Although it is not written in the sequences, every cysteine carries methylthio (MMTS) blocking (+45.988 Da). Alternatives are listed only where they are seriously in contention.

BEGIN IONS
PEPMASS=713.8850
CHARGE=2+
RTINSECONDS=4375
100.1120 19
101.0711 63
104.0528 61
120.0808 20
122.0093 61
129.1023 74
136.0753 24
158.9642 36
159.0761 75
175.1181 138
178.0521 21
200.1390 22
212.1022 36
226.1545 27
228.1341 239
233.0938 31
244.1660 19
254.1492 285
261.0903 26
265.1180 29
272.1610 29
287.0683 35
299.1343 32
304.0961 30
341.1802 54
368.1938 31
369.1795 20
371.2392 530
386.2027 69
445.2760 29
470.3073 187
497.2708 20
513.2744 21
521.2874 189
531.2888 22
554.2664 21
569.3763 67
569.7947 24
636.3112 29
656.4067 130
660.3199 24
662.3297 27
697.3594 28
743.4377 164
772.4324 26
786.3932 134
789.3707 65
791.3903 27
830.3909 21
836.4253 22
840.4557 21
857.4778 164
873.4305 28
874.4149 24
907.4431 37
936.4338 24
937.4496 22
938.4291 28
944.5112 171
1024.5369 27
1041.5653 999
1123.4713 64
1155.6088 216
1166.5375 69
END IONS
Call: GTINPSNSSVVPVR [firm, 99%]
Mods: none | Molecular formula: C60H103N19O21 | Monoisotopic mass: 1425.7576 Da | Error: -1.5 ppm | Share of listed intensity explained: 73% | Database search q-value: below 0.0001 | Order taken from the database: G1-T2, P12-V13
Peak assignments: 159.0761 [b(2)]; 175.1181 [y(1)]; 200.1390 [internal IN-CO]; 212.1022 [internal NP]; 228.1341 [internal IN]; 244.1660 [a(3)]; 254.1492 [b(3)-H2O]; 272.1610 [b(3)]; 299.1343 [internal NPS]; 368.1938 [b(4)-H2O]; 369.1795 [b(4)-NH3]; 371.2392 [y(3)]; 386.2027 [b(4)]; 470.3073 [y(4)]; 521.2874 [y(10)++]; 569.3763 [y(5)]; 569.7947 [y(11)-NH3++]; 656.4067 [y(6)]; 743.4377 [y(7)]; 840.4557 [y(8)-NH3]; 857.4778 [y(8)]; 944.5112 [y(9)]; 1024.5369 [y(10)-NH3]; 1041.5653 [y(10)]; 1155.6088 [y(11)]

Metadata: The sample was sourced from Saccharomyces cerevisiae. Sample details: material: whole cell lysate, affinity pulldown eluate; medium: YPD; time: mid-exponential phase. Digestion of the proteins employed trypsin. The experiment used Q Exactive as its mass spectrometer.